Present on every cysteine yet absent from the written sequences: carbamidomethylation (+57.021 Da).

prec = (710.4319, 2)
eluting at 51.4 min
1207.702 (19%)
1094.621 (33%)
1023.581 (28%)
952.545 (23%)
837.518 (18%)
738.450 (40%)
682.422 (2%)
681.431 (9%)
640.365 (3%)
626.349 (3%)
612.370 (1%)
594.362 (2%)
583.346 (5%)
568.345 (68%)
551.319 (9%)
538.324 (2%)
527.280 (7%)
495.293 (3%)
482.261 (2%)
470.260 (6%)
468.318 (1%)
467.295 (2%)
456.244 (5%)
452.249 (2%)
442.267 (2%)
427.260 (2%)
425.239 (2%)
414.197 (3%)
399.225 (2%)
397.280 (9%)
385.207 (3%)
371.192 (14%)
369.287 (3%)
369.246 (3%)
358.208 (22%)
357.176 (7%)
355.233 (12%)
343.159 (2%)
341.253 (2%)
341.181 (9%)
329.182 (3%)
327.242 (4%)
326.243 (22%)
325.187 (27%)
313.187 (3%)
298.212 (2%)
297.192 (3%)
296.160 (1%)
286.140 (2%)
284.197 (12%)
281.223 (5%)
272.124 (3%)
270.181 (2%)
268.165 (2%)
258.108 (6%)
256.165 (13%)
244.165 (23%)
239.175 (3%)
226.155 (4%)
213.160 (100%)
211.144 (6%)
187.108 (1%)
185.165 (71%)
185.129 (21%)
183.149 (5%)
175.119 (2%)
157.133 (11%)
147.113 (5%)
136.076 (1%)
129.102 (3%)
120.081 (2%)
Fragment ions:
* 129.102 = y1-H2O
* 147.113 = y1
* 157.133 = internal IA-CO
* 183.149 = internal LP-CO
* 185.129 = internal IA
* 185.165 = a2
* 211.144 = internal LP
* 213.160 = b2
* 226.155 = y2-H2O
* 244.165 = y2
* 256.165 = internal IAA
* 258.108 = internal AAD
* 268.165 = internal GLP
* 270.181 = internal VGL
* 272.124 = internal DVG
* 284.197 = internal VIA
* 286.140 = internal ADV
* 325.187 = internal PIN
* 326.243 = b3
* 341.181 = y3-NH3
* 343.159 = internal ADVG
* 355.233 = internal VIAA
* 357.176 = internal AADV
* 358.208 = y3
* 369.287 = a4
* 371.192 = internal IAAD
* 385.207 = internal DVGL
* 397.280 = b4
* 468.318 = b5
* 551.319 = y5-NH3
* 568.345 = y5
* 583.346 = b6
* 681.431 = y6
* 738.450 = y7
* 837.518 = y8
* 952.545 = y9
* 1023.581 = y10
* 1094.621 = y11
* 1207.702 = y12
Putative IDs:
#1 IVIAADVGLPINPK [0.99]
PTMs: none
Formula: C66H114N16O18
Monoisotopic mass: 1418.8497 Da
Precursor mass error: -0.3 ppm
Intensity explained: 89%
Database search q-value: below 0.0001
Neutral mass: 1418.849 Da
Order taken from the database: I1-V2, P10-I11

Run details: The specimen is from Myxococcus xanthus DK 1622. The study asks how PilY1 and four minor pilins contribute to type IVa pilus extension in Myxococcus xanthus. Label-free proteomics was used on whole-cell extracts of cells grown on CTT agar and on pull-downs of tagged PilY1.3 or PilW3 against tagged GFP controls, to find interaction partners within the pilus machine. Experimental condition: strain: DK1622 derivative. The protease used was trypsin. Measurements were performed with Q Exactive as the instrument.